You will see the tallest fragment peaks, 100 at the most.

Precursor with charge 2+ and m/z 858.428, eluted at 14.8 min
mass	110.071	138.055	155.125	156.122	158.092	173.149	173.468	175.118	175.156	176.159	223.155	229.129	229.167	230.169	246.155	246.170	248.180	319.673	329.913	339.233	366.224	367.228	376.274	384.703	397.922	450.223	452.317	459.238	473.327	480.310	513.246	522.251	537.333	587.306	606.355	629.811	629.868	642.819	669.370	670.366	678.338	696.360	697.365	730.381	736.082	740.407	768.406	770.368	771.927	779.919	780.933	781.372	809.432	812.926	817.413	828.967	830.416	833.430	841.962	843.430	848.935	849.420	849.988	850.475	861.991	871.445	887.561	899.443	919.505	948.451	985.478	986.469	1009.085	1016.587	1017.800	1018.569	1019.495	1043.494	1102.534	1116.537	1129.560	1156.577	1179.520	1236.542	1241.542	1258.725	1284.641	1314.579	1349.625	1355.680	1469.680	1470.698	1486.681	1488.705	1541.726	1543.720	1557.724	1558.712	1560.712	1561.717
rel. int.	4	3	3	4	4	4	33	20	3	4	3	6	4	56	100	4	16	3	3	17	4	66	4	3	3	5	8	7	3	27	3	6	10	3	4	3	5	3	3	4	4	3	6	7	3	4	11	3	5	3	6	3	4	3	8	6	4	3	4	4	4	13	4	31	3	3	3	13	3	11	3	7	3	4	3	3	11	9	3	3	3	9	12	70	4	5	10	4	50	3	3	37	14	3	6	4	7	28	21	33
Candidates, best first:
1) (tmt)-HIGC(cam)AMSGLQADAR 0.99
Modified residues: a TMT 6/10/11-plex tag on the N-terminus and carbamidomethylation on C4
Elemental formula: C67[13C]4H119N22[15N]O22S2
Calculated monoisotopic mass: 1714.8446 Da
Matched intensity: 62%
Backbone bonds with an ion: 13 of 13
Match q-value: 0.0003
Observed mass: 1714.841 Da
Marked peaks: 110.071 Imm-H | 158.092 y1-NH3+ | 175.118 y1+ | 229.129 y2-NH3+ | 230.169 intact tag | 246.155 y2+ | 339.233 a1+ | 367.228 b1+ | 452.317 a2+ | 480.310 b2+ | 513.246 b8-H2O++ | 522.251 b8++ | 537.333 b3+ | 642.819 b10++ | 669.370 a4+ | 678.338 b11++ | 697.365 b4+ | 730.381 y7+ | 740.407 a5+ | 768.406 b5+ | 817.413 y8+ | 849.420 prec-H2O++ | 871.445 a6+ | 899.443 b6+ | 948.451 y9+ | 986.469 b7+ | 1019.495 y10+ | 1043.494 b8+ | 1156.577 b9+ | 1179.520 y11+ | 1236.542 y12+ | 1284.641 b10+ | 1349.625 y13+ | 1355.680 b11+ | 1470.698 b12+ | 1541.726 b13+

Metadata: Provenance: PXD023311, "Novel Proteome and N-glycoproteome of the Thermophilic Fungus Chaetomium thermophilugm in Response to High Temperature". Sample origin: Thermochaetoides thermophila. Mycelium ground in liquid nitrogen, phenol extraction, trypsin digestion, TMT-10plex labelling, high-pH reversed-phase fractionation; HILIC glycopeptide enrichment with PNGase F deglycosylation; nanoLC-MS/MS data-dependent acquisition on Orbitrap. Experimental condition: strain: CGMCC 3.17990; material: mycelium; medium: CCM medium; time: 3 days growth; temperature: 30, 50 and 55 °C mixed in one TMT set; fraction: 11. The peptides result from digestion with trypsin. Precursors were fragmented using HCD; instrument: Q Exactive Plus.